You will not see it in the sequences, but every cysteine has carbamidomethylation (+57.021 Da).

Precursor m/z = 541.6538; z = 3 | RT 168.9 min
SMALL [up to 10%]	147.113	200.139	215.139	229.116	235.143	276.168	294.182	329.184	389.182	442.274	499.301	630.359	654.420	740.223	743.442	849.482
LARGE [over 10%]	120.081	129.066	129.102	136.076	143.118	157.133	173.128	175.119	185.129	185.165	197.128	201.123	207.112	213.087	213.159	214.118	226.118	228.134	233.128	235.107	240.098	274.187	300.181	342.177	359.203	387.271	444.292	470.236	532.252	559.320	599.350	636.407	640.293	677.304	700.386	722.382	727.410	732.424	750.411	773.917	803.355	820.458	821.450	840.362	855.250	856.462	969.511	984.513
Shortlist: {"VILGTVAIEQPDLVR": 0.99}
Modifications: none
Molecular formula: C73H127N19O22
Theoretical neutral mass: 1621.9403 Da
Intensity explained: 18%
Order not shown by the fragments: V1-I2, L3-A7, I8-E9, P11-D12
Fragment annotation: 599.35: y5, 185.17: a2, 175.12: y1, 213.16: b2, 274.19: y2, 727.41: y6, 387.27: y3, 300.18: y5^2, 636.41: b7-H2O, 654.42: b7
Another precursor seems to contribute: AIDDPQYVYDAVVR (3+, m/z 541.94): 185.13: b2, 444.29: y4, 559.32: y5, 640.29: b6, 722.38: y6, 803.36: b7, 821.45: y7, 984.51: y8

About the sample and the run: Conditions of this sample: organism: Synechococcus; treatment: cyanophage infection. Protease for the digest: trypsin. Spectra from Q Exactive, fragmentation method HCD.